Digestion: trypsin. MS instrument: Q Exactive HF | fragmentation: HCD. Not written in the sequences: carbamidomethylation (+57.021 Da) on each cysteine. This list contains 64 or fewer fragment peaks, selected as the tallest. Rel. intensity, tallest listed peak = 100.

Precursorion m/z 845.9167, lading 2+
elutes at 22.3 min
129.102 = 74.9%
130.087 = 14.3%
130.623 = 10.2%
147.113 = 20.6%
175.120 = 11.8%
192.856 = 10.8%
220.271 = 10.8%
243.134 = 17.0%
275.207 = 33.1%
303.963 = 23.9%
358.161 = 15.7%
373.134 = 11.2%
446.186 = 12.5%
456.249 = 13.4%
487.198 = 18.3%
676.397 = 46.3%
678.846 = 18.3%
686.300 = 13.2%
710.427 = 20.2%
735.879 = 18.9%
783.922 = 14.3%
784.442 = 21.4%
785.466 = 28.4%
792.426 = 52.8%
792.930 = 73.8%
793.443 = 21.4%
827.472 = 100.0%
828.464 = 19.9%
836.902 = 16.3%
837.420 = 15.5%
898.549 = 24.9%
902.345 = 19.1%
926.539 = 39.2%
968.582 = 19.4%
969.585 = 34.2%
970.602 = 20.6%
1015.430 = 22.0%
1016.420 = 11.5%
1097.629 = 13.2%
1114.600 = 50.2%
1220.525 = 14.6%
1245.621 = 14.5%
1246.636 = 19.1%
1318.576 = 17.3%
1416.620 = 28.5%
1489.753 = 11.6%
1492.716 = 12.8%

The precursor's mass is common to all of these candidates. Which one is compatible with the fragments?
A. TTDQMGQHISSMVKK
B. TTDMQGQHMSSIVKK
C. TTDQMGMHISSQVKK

The answer is C. Totals of matched b and y ions: 6 for A, 4 for B and 9 for C.

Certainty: secure, 99%
Peak identities: 129.102 [y1-18], 1114.600 [y10], 676.397 [y6], 926.539 [y8], 275.207 [y2], 1416.620 [b13], 1015.430 [b9], 147.113 [y1], 902.345 [b8], 678.846 [y12-17(2+)], 836.902 [precursor-18(2+)], 130.087 [y1-17], 446.186 [b4]